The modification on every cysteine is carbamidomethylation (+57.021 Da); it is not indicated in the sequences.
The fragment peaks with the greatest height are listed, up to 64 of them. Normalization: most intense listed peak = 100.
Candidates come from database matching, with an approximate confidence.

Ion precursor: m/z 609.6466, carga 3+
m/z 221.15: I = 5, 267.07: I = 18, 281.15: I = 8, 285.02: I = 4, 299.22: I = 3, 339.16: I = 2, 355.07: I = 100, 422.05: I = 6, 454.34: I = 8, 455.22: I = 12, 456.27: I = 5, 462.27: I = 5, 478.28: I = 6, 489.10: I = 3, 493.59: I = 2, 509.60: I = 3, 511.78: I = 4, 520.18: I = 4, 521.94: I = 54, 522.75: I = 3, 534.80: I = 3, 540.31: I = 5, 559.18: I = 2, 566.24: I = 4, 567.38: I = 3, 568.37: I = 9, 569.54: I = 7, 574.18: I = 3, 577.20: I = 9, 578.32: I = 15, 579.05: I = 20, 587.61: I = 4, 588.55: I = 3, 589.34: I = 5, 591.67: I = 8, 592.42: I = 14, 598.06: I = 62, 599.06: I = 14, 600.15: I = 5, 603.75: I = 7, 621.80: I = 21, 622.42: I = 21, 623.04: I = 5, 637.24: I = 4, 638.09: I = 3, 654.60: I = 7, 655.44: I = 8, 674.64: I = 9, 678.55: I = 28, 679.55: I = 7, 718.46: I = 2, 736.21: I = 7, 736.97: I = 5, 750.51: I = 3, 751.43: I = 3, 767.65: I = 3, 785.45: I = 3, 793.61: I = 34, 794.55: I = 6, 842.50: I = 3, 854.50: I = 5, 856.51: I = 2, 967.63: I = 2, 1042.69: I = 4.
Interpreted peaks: 462.27 -> y4; 842.50 -> y7; 478.28 -> y8^2; 521.94 -> y9^2; 578.32 -> y10^2; 621.80 -> y11^2; 678.55 -> y12^2; 793.61 -> y14^2; 785.45 -> b7; 339.16 -> b3-18; 454.34 -> b4-18; 455.22 -> b4-17; 568.37 -> b5-17; 655.44 -> b6-17; 456.27 -> b4-17 isotope
Leading candidate: QLDDLSISLNEHSSLR 0.99
PTMs: none
Chemical formula: C76H127N23O29
Theoretical neutral mass: 1825.9170 Da
Share of listed intensity explained: 33%
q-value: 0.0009
Neutral mass: 1825.918 Da

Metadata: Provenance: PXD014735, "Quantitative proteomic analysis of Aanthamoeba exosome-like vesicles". The origin of the sample is Acanthamoeba castellanii. The study characterises extracellular vesicles released by the free-living amoeba Acanthamoeba castellanii and tests their effects on host cells. Vesicles purified from culture supernatant were profiled by label-free LC-MS/MS proteomics in a single run. The enzyme used for digestion was trypsin. The mass spectrometer used was LTQ Orbitrap, with CID as the fragmentation method. Expect fragment mass errors of up to 0.5 m/z.